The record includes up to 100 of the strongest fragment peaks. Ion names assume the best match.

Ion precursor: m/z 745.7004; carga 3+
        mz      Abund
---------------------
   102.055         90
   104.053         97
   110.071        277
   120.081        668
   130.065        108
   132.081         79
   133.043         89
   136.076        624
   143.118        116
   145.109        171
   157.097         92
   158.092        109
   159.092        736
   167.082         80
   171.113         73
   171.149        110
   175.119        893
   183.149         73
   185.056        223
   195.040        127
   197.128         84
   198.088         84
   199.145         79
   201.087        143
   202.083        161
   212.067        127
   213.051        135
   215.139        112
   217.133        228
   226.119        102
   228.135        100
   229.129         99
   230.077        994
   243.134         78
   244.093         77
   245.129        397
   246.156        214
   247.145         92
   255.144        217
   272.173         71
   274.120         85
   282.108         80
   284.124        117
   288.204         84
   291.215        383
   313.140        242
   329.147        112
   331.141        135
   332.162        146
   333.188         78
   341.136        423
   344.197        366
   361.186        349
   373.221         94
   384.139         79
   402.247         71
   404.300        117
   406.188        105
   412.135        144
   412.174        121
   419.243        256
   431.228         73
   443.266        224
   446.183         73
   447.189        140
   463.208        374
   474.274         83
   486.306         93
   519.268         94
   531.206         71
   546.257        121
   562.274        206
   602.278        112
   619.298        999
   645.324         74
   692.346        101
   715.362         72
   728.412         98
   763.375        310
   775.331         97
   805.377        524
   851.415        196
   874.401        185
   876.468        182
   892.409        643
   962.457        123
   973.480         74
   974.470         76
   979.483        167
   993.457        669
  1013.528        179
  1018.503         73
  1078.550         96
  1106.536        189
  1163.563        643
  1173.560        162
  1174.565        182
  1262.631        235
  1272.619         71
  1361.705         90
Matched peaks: 120.081 [imm F], 133.043 [imm C(cam)], 143.118 [int GI-CO], 157.097 [int VG], 158.092 [y1-NH3], 159.092 [imm W], 171.113 [int GI], 171.149 [int VV-CO], 175.119 [y1], 197.128 [int IT-H2O], 199.145 [int VV], 202.083 [a2], 212.067 [b2-H2O], 213.051 [b2-NH3], 215.139 [int IT], 217.133 [int PF-CO], 229.129 [y2-NH3], 230.077 [b2], 245.129 [int PF], 246.156 [y2], 247.145 [int FV], 274.120 [int SW], 329.147 [b3], 331.141 [int SWG], 332.162 [int SPF], 344.197 [int PFV], 406.188 [y3], 431.228 [int SPFV], 443.266 [int PFVV], 446.183 [y4-NH3], 447.189 [int DSPF], 463.208 [y4], 531.206 [b5], 562.274 [y5], 619.298 [y6], 775.331 [b7], 805.377 [y7], 874.401 [b8], 892.409 [y8], 993.457 [y9], 1106.536 [y10], 1163.563 [y11], 1262.631 [y12], 1361.705 [y13]
Candidate sequences: {"DNVDSPFVVVGITSWGVGC[Carbamidomethyl]AR": 0.99}
Modified residues: carbamidomethylation on C19; Molecular formula: C98H151N27O31S; Theoretical neutral mass: 2234.0790 Da; Share of listed intensity explained: 59%; Cleavages seen: 17 of 20; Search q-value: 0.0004; From protein: Acrosin (Acr, P23578); Protein positions: 249-269; Taxon: Mus musculus; Measured neutral mass: 2234.079 Da; Residues the ladder does not order: D1-N2, D4-S5, P6-F7

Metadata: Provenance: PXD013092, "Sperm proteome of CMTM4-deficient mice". The sample comes from Mus musculus. The enzyme used for digestion was trypsin. The instrument in this experiment was Q Exactive.